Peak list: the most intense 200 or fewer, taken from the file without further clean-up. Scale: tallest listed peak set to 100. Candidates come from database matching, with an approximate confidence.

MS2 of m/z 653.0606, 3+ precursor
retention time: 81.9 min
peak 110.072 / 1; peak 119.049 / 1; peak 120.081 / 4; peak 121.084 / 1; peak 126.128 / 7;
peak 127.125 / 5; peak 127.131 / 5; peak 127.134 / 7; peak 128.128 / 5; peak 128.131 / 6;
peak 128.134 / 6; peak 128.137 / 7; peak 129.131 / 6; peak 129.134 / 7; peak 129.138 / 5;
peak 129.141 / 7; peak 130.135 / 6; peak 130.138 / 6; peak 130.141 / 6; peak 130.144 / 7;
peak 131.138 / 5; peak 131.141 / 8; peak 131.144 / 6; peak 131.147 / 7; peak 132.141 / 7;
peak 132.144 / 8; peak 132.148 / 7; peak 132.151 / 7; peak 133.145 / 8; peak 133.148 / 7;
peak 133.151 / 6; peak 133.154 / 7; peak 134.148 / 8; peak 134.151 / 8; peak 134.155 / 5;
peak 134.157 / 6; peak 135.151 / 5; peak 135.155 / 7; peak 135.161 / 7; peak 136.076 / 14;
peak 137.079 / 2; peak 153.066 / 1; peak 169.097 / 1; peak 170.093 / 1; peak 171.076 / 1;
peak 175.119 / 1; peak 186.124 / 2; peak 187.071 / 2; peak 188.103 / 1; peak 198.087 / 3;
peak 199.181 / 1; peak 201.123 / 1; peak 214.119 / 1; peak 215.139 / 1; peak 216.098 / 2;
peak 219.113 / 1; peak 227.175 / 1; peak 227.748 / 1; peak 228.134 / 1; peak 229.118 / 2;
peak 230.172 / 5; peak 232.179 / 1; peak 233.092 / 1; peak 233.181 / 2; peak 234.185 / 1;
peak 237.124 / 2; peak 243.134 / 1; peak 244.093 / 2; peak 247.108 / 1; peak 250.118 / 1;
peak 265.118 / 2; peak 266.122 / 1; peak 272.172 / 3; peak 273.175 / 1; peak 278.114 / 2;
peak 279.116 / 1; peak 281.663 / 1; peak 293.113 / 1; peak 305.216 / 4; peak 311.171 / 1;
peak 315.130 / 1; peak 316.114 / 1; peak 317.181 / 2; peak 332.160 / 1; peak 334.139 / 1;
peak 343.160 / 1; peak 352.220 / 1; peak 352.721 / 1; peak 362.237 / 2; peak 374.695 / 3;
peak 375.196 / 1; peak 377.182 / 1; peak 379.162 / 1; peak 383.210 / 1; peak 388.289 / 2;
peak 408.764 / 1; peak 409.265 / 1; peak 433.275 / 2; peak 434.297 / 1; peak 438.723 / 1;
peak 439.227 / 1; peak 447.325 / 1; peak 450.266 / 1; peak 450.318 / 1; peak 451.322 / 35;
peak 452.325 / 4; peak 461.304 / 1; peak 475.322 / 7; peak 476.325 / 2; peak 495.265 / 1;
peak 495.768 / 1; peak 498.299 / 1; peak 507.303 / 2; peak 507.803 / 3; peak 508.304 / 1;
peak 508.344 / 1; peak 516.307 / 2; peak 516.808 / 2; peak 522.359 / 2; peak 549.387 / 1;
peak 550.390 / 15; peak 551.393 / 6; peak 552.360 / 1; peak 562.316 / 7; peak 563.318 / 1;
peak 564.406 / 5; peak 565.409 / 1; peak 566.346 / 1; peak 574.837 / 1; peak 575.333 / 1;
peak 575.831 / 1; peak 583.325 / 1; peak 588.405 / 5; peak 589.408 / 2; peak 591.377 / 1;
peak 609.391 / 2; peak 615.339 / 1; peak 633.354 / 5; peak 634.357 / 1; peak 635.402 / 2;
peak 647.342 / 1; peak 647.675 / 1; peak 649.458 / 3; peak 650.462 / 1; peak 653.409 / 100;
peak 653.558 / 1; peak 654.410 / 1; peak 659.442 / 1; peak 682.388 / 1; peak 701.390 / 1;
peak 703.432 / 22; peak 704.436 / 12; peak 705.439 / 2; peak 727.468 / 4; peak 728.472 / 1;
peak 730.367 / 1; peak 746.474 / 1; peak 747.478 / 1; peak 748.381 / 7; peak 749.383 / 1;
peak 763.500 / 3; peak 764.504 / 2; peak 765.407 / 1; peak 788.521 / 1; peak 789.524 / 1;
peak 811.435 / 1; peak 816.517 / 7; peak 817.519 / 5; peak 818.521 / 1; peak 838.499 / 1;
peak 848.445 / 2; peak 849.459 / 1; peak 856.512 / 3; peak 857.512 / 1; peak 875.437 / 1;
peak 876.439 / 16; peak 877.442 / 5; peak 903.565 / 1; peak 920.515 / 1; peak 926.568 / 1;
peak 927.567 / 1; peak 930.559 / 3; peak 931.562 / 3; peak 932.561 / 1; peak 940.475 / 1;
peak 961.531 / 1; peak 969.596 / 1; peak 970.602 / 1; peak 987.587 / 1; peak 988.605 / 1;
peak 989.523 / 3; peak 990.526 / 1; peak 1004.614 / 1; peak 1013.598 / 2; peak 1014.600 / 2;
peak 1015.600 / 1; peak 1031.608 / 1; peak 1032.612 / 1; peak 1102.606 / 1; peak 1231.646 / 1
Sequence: (+304.21)-GILDLNTYNVVK(+304.21) (very high)
Mods: a TMTpro tag on the N-terminus and a TMTpro tag on K12; Chemical formula: C77[13C]14H151N17[15N]4O25; Calculated mass: 1956.1541 Da; Precursor error: +3.0 ppm; Share of listed intensity explained: 63%; Cleavages seen: 11 of 11; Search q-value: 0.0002; Observed mass: 1956.160 Da
Ion assignments: tag reporter = 126.128; tag reporter = 127.125; tag reporter = 127.131; tag reporter = 127.134; tag reporter = 128.128; tag reporter = 128.131; tag reporter = 128.134; tag reporter = 128.137; tag reporter = 129.131; tag reporter = 129.134; tag reporter = 129.138; tag reporter = 129.141; tag reporter = 130.135; tag reporter = 130.138; tag reporter = 130.141; tag reporter = 130.144; tag reporter = 131.138; tag reporter = 131.141; tag reporter = 131.144; tag reporter = 131.147; tag reporter = 132.141; tag reporter = 132.144; tag reporter = 132.148; tag reporter = 132.151; tag reporter = 133.145; tag reporter = 133.148; tag reporter = 133.151; tag reporter = 133.154; tag reporter = 134.148; tag reporter = 134.151; tag reporter = 134.155; tag reporter = 134.157; tag reporter = 135.151; tag reporter = 135.155; tag reporter = 135.161; Y immonium = 136.076; Y immonium isotope = 137.079; int. NV-CO = 186.124; int. NT-CO = 188.103; int. NT-H2O = 198.087; int. IL-CO = 199.181; int. LD-CO = 201.123; int. NV = 214.119; int. NT = 216.098; int. IL = 227.175; int. LN = 228.134; int. LD = 229.118; int. TY-CO = 237.124; int. TY-H2O = 247.108; int. YN-CO = 250.118; int. TY = 265.118; int. TY isotope = 266.122; int. YN = 278.114; int. YN isotope = 279.116; cleaved tag = 305.216; int. DLN = 343.160; b1 = 362.237; int. YNV = 377.182; int. NTY = 379.162; y1-NH3 = 434.297; a2 = 447.325; y1 = 451.322; y1 isotope = 452.325; b2 = 475.322; b2 isotope = 476.325; y2 = 550.390; y2 isotope = 551.393; b3 = 588.405; b3 isotope = 589.408; y3 = 649.458; y3 isotope = 650.462; b4 = 703.432; b4 isotope = 704.436; b4 2nd isotope = 705.439; y4-NH3 = 746.474; y4-NH3 isotope = 747.478; y4 = 763.500; y4 isotope = 764.504; a5 = 788.521; a5 isotope = 789.524; b5 = 816.517; b5 isotope = 817.519; b5 2nd isotope = 818.521; y5 = 926.568; y5 isotope = 927.567; b6 = 930.559; b6 isotope = 931.562; b6 2nd isotope = 932.561; b7-H2O = 1013.598; b7-H2O isotope = 1014.600; b7-H2O 2nd isotope = 1015.600; b7 = 1031.608; b7 isotope = 1032.612
Another precursor seems to contribute: (+304.21)-GAEADQIIEYLK(+304.21) [z=3] - b2 = 433.275; b3 = 562.316; y2 = 564.406; b4 = 633.354; y3 = 727.468; b5 = 748.381; y4 = 856.512; b6 = 876.439; y5 = 969.596; b7 = 989.523; b8 = 1102.606; b9 = 1231.646

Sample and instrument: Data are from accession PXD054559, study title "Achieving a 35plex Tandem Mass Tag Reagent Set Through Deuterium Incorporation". Organism(s): Homo sapiens. Sample details: material: cells. Digestion protease: trypsin. Note that fragmentation was by HCD.